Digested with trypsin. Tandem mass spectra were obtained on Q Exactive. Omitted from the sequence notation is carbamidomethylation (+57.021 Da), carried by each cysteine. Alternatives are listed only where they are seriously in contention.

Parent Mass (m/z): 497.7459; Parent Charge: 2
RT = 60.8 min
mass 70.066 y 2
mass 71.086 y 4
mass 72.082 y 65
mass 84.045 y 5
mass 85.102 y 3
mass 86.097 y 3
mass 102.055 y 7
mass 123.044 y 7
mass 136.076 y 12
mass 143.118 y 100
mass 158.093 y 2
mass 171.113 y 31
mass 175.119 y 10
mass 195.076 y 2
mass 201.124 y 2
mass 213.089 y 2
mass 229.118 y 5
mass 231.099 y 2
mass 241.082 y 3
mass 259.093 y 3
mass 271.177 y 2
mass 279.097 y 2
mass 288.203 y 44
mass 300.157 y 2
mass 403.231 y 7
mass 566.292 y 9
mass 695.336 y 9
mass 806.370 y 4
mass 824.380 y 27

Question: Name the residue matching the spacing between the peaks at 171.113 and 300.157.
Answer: The residue matching the gap of 129.044 is glutamate (E), residue mass 129.043.

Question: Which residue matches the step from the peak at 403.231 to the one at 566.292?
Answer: Taking the difference yields 163.061, in agreement with tyrosine (Y), residue mass 163.063.

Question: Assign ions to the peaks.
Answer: 175.119 y1 +R, 288.203 y2 +L, 403.231 y3 +D, 566.292 y4 +Y, 695.336 y5 +E, 824.380 y6 +E, 171.113 b2 +AV, 300.157 b3 +E, 158.093 y1-17, 271.177 y2-17, 806.370 y6-18, 143.118 a2, 201.124 int(VE-28), 229.118 int(VE), 231.099 int(EE-28), 241.082 int(EE-18), 259.093 int(EE), 279.097 int(YD), 72.082 imm. V, 84.045 imm. E-18, 86.097 imm. L/I, 102.055 imm. E, 136.076 imm. Y

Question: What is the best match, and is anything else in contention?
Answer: AVEEYDLR, very strong, 99%

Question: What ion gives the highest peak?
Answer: m/z 143.118 represents a2, namely the first 2 residues (AV), charge 1+, minus CO.

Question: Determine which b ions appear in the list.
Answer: b2 and b3.